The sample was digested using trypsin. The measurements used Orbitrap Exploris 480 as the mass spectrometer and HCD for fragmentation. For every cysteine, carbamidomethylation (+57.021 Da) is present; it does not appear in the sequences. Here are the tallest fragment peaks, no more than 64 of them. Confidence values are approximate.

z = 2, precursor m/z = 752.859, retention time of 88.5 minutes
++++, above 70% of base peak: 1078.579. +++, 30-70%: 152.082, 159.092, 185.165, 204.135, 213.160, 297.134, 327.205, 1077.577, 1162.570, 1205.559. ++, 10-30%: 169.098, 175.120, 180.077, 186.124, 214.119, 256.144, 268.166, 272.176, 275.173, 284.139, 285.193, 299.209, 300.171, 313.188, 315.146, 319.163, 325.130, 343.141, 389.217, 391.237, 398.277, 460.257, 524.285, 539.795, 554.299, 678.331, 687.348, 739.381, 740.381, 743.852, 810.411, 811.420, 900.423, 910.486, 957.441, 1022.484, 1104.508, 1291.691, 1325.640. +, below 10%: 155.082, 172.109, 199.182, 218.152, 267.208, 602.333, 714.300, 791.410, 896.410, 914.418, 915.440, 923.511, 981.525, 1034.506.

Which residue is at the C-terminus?
Lysine, symbol K.

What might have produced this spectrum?
- (+42.01)-HYGAGWLSMANAGK (strong)

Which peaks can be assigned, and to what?
a1 (152.082) | y12 (1162.570) | y2 (204.135) | imm. W (159.092) | b2 (343.141) | y2-H2O (186.124) | parent-H2O++ (743.852) | a2 (315.146) | y7 (678.331) | b2-H2O (325.130) | y3 (275.173) | b1 (180.077) | y13 (1325.640) | y4 (389.217) | y5 (460.257) | b8-H2O (896.410) | b6 (714.300) | y8 (791.410) | y10 (1034.506) | b8 (914.418)

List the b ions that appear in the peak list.
b1, b2, b6 and b8.

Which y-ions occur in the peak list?
y2, y3, y4, y5, y7, y8, y10, y12 and y13.

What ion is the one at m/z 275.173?
For m/z 275.173, the assignment is y3: the last 3 residues (AGK), charge 1+.

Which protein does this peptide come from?
Peptidyl-prolyl cis-trans isomerase (733019, Q1HPL6), residues 118 to 131 (other genes whose proteins hold it: 1).